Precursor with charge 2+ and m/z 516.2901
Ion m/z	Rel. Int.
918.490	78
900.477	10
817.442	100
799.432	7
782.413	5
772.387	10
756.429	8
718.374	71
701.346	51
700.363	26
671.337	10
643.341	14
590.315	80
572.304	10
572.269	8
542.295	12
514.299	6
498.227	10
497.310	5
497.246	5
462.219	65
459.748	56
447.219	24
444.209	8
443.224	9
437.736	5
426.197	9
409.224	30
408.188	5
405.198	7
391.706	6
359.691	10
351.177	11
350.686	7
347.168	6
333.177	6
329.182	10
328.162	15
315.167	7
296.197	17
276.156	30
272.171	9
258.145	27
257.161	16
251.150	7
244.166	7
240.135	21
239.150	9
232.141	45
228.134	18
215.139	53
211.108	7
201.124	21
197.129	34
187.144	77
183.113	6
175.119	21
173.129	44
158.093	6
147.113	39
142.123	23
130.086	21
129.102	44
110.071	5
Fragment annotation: 147.113: y1 +K, 276.156: y2 +E, 405.198: y3 +E, 462.219: y4 +G, 590.315: y5 +K, 718.374: y6 +Q, 359.691: y6++, 817.442: y7 +V, 409.224: y7++, 918.490: y8 +T, 459.748: y8++, 215.139: b2 +IT, 756.429: b7, 129.102: y1-H2O, 130.086: y1-NH3, 258.145: y2-H2O, 444.209: y4-H2O, 572.304: y5-H2O, 700.363: y6-H2O, 701.346: y6-NH3, 350.686: y6-H2O++, 351.177: y6-NH3++, 799.432: y7-H2O, 900.477: y8-H2O, 197.129: b2-H2O, 296.197: b3-H2O, 187.144: a2, 173.129: int. TV-CO, 183.113: int. TV-H2O, 201.124: int. TV, 228.134: int. VQ, 257.161: int. QK, 315.167: int. KGE, 329.182: int. TVQ, 443.224: int. QKGE
Possible peptides:
  ITVQKGEEK (secure)
Modifications: none
Formula: C44H78N12O16
Calculated monoisotopic mass: 1030.5659 Da
Precursor mass error: -0.2 ppm
From protein: Inactive pancreatic lipase-related protein 1 (PNLIPRP1, P54315)
Location: 437-445
Residues whose order the peaks leave open: none

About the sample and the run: Taxonomy: Homo sapiens. Experimental condition: clinical group: histologically normal; time: adult; material: pancreas; extract: basic reversed-phase peptide fractionation; method: basic reversed-phase fractionation, LTQ Orbitrap Elite; fraction: 14. Cleaved with trypsin. Method used for fragmentation: HCD.